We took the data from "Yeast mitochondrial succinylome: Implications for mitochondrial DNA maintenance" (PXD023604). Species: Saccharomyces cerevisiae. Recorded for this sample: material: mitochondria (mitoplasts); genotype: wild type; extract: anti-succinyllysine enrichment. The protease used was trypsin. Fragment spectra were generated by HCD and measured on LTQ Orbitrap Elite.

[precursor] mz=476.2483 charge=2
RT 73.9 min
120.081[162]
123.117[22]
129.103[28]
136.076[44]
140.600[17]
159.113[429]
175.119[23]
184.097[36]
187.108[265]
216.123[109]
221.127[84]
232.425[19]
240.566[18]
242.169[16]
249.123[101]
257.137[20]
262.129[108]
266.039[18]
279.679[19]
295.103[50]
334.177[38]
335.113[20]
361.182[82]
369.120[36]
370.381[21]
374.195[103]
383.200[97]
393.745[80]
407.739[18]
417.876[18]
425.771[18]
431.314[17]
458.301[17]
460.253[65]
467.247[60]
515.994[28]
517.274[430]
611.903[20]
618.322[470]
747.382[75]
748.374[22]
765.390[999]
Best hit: VSFK(succ)NTR (prob. 0.65)
Precursor neutral mass: 950.482 Da
Labelled peaks: imm F at 120.081, a2 at 159.113, y1 at 175.119, b2 at 187.108, b3 at 334.177, y5-H2O^2 at 374.195, y5^2 at 383.200, parent-H2O^2 at 467.247, y4 at 618.322, y5-H2O at 747.382, y5 at 765.390